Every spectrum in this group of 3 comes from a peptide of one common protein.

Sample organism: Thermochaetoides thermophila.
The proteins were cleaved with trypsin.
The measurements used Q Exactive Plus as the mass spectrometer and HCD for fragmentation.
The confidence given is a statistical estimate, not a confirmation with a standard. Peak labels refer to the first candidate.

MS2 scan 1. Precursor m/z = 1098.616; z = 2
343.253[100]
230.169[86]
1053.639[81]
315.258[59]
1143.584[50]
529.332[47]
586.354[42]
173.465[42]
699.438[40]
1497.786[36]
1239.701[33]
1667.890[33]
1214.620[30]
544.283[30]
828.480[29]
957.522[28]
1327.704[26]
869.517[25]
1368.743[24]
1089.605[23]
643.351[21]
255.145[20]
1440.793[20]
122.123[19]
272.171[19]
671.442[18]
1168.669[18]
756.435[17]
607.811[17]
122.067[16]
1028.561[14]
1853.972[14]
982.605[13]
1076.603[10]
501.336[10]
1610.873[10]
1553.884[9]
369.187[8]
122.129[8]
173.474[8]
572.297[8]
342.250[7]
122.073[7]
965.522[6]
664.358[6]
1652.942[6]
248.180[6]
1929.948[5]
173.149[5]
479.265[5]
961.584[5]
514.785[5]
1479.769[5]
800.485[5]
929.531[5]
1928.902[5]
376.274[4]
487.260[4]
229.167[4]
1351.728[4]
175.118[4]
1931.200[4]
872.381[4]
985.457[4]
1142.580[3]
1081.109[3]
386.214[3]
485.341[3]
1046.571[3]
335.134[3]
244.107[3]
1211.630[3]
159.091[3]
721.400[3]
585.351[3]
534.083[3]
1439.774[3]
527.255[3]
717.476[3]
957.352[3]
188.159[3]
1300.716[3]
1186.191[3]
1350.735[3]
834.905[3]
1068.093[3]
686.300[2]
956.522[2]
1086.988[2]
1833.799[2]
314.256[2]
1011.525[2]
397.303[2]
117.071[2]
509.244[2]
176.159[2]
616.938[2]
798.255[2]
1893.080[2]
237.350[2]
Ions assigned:
| m/z | ion |
|---|---|
| 175.118 | y1 +R |
| 272.171 | y2 +P |
| 386.214 | y3 +N |
| 487.260 | y4 +T |
| 544.283 | y5 +G |
| 643.351 | y6 +V |
| 756.435 | y7 +L |
| 869.517 | y8 +L |
| 982.605 | y9 +I |
| 1053.639 | y10 +A |
| 1168.669 | y11 +D |
| 1239.701 | y12 +A |
| 1368.743 | y13 +E |
| 1497.786 | y14 +E |
| 1610.873 | y15 +I |
| 1667.890 | y16 +G |
| 1853.972 | y17 +W |
| 343.253 | b1 +(+229.16)-I |
| 529.332 | b2 +W |
| 586.354 | b3 +G |
| 699.438 | b4 +I |
| 828.480 | b5 +E |
| 957.522 | b6 +E |
| 1028.561 | b7 +A |
| 1143.584 | b8 +D |
| 1214.620 | b9 +A |
| 1327.704 | b10 +I |
| 1440.793 | b11 +L |
| 1553.884 | b12 +L |
| 1652.942 | b13 +V |
| 255.145 | y2-NH3 |
| 369.187 | y3-NH3 |
| 527.255 | y5-NH3 |
| 1350.735 | y13-H2O |
| 1351.728 | y13-NH3 |
| 1479.769 | y14-H2O |
| 315.258 | a1 |
| 501.336 | a2 |
| 671.442 | a4 |
| 800.485 | a5 |
| 929.531 | a6 |
| 1089.605 | precursor-H2O^2 |
| 244.107 | internal WG |
| 159.091 | immonium W |
| 230.169 | tag ion |
Best match: (+229.16)-IWGIEEADAILLVGTNPR (confidence 0.99)

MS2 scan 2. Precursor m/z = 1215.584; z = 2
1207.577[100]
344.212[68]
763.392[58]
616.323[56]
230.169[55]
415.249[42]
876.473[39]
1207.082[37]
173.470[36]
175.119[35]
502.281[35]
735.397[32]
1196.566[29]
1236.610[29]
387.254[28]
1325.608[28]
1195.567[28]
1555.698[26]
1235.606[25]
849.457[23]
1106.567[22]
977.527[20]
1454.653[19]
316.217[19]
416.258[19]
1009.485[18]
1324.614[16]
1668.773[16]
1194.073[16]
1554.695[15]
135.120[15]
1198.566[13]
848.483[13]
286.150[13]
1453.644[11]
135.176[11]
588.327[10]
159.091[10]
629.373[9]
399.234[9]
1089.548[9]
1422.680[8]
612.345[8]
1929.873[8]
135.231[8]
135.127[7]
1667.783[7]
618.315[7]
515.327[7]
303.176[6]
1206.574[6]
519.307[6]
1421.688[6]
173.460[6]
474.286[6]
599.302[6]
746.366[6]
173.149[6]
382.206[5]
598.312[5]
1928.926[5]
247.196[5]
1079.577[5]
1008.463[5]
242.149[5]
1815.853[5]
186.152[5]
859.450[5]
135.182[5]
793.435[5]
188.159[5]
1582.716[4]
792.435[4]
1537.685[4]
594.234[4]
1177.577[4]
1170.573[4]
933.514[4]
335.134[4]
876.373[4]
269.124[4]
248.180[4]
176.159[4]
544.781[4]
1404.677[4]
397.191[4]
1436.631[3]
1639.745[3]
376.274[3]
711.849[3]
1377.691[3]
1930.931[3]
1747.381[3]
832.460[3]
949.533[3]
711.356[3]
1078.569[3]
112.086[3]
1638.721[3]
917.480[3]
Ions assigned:
| m/z | ion |
|---|---|
| 175.119 | y1 +R |
| 303.176 | y2 +Q |
| 416.258 | y3 +L |
| 515.327 | y4 +V |
| 629.373 | y5 +N |
| 792.435 | y6 +Y |
| 849.457 | y7 +G |
| 1009.485 | y8 +C(+57.02) |
| 1195.567 | y9 +W |
| 1324.614 | y10 +E |
| 1453.644 | y11 +E |
| 1554.695 | y12 +T |
| 1667.783 | y13 +L |
| 1008.463 | y16^2 +SNF |
| 344.212 | b1 +(+229.16)-N |
| 415.249 | b2 +A |
| 502.281 | b3 +S |
| 616.323 | b4 +N |
| 763.392 | b5 +F |
| 876.473 | b6 +L |
| 977.527 | b7 +T |
| 1106.567 | b8 +E |
| 1235.606 | b9 +E |
| 1421.688 | b10 +W |
| 1638.721 | b12 +C(+57.02)G |
| 286.150 | y2-NH3 |
| 399.234 | y3-NH3 |
| 612.345 | y5-NH3 |
| 1436.631 | y11-NH3 |
| 1537.685 | y12-NH3 |
| 598.312 | b4-H2O |
| 599.302 | b4-NH3 |
| 746.366 | b5-NH3 |
| 859.450 | b6-NH3 |
| 1089.548 | b8-NH3 |
| 1404.677 | b10-NH3 |
| 316.217 | a1 |
| 387.254 | a2 |
| 474.286 | a3 |
| 588.327 | a4 |
| 735.397 | a5 |
| 848.483 | a6 |
| 949.533 | a7 |
| 1078.569 | a8 |
| 1206.574 | precursor-H2O^2 |
| 1207.082 | precursor-NH3^2 |
| 242.149 | internal LQ |
| 335.134 | internal GYN |
| 112.086 | immonium R-NH3 |
| 159.091 | immonium W |
| 230.169 | tag ion |
| 1196.566 | y9 13C |
| 1207.577 | precursor-NH3^2 13C |
| 1236.610 | b9 13C |
| 1422.680 | b10 13C |
| 1454.653 | y11 13C |
| 1555.698 | y12 13C |
Best match: (+229.16)-NASNFLTEEWC(+57.02)GYNVLQR (confidence 0.99)

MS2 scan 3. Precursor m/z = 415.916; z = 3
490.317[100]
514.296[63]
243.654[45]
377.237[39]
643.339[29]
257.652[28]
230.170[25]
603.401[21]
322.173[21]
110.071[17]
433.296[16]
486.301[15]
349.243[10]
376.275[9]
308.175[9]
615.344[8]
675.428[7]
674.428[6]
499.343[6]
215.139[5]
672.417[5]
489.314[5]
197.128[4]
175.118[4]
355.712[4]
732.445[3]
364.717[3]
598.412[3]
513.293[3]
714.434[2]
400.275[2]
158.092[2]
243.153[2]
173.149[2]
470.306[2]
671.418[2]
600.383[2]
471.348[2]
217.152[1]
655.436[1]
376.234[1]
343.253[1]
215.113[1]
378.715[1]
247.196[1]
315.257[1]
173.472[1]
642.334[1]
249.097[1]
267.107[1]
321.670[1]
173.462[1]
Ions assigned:
| m/z | ion |
|---|---|
| 376.275 | y1 +K(+229.16) |
| 433.296 | y2 +G |
| 217.152 | y2^2 |
| 490.317 | y3 +G |
| 603.401 | y4 +I |
| 732.445 | y5 +E |
| 377.237 | b1 +(+229.16)-F |
| 514.296 | b2 +H |
| 257.652 | b2^2 |
| 643.339 | b3 +E |
| 322.173 | b3^2 |
| 378.715 | b4^2 +I |
| 714.434 | y5-H2O |
| 349.243 | a1 |
| 486.301 | a2 |
| 615.344 | a3 |
| 249.097 | internal HE-H2O |
| 267.107 | internal HE |
| 110.071 | immonium H |
| 230.170 | tag ion |
Best match: (+229.16)-FHEIGGK(+229.16) (confidence 0.99)

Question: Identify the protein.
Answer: NADH-ubiquinone oxidoreductase 78 kDa subunit, mitochondrial (CTHT_0005960, G0RYA1, Chaetomium thermophilum).

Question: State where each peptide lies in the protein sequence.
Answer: FHEIGGK (163-169), IWGIEEADAILLVGTNPR (406-423), NASNFLTEEWCGYNVLQR (513-530).

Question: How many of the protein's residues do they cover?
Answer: Together they cover 43 out of 750 residues (6%).